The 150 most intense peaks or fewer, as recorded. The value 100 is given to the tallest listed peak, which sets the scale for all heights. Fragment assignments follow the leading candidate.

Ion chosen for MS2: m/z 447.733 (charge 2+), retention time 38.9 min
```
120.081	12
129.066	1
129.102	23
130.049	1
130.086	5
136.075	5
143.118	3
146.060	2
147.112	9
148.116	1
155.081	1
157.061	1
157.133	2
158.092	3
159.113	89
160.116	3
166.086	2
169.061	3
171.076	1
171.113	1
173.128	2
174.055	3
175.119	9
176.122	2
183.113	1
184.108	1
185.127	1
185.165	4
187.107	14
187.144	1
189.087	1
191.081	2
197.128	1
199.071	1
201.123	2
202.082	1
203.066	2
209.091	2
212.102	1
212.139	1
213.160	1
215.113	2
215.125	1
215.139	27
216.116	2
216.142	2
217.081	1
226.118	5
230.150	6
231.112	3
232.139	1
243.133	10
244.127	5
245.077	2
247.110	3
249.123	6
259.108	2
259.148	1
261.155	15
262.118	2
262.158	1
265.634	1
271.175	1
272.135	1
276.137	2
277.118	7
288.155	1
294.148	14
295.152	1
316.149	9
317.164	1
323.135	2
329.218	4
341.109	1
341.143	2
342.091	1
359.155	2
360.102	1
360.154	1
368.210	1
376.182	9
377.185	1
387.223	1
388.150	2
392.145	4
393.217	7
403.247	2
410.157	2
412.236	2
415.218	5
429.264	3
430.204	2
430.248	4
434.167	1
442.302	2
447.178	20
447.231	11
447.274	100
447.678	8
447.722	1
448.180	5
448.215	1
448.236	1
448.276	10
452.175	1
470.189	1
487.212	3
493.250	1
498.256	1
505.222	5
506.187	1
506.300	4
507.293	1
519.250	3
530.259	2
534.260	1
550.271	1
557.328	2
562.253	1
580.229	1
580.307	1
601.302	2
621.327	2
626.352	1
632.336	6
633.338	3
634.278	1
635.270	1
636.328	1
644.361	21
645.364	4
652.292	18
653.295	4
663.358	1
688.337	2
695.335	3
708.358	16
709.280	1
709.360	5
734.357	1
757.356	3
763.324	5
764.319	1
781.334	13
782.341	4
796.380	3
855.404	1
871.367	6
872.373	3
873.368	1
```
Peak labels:
- 147.112: y1
- 294.148: y2
- 393.217: y3
- 506.300: y4
- 621.327: y5
- 708.358: y6
- 187.107: b2
- 129.102: y1-H2O
- 130.086: y1-NH3
- 230.150: y2-CH4SO
- 276.137: y2-H2O
- 277.118: y2-NH3
- 329.218: y3-CH4SO
- 442.302: y4-CH4SO
- 557.328: y5-CH4SO
- 644.361: y6-CH4SO
- 159.113: a2
- 316.149: internal SDI
- 415.218: internal VSDI
- 148.116: y1+i
- 160.116: a2+i
- 295.152: y2+i
- 645.364: y6-CH4SO+i
- 709.360: y6+i
Peptide matches:
#1 SVSDIVM(ox)K [99%]
Monoisotopic mass: 893.4528 Da
Bonds covered: 6 of 7
Species: Marchantia polymorpha
Observed mass: 893.451 Da

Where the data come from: The sample analysed here came from Marchantia polymorpha. Proteolytic enzyme: trypsin. The spectra come from Orbitrap Exploris 480, and fragmentation was by HCD.